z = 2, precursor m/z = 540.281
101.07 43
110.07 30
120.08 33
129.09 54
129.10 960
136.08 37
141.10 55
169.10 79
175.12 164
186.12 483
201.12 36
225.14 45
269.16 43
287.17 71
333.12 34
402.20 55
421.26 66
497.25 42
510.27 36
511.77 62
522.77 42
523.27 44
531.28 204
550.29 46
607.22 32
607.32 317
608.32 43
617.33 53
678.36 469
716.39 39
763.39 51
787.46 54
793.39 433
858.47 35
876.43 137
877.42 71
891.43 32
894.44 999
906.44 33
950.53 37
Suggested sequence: GKTDAGEVFR [almost certain, 99%]
Bond coverage: 8 of 9 | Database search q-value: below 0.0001 | Protein match: TIGR02677 family protein (DEACI_0469, A0A8S0W367) | Residues: 461-470 | Protein's organism: Acididesulfobacillus acetoxydans | Neutral mass: 1078.547 Da
Marked peaks:
120.08: imm F
169.10: b2-NH3
175.12: y1
186.12: b2
269.16: b3-H2O
287.17: b3
402.20: b4
421.26: y3
511.77: y9++
531.28: prec-H2O++
550.29: y4
607.32: y5
678.36: y6
793.39: y7
876.43: y8-H2O
877.42: y8-NH3
894.44: y8

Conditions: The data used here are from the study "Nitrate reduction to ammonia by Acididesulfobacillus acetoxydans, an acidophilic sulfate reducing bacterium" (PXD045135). The sample analysed here came from Acididesulfobacillus acetoxydans. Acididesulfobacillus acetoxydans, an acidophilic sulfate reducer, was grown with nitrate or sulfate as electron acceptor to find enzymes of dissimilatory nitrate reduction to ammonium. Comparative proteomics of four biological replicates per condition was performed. Conditions of this sample: strain: DSM 29876; material: cells; medium: anoxic basal medium with glycerol and yeast extract; time: mid-exponential phase; treatment: nitrate as electron acceptor (20 mM nitrate). The protease used was trypsin. Setup: Orbitrap Exploris 480, HCD.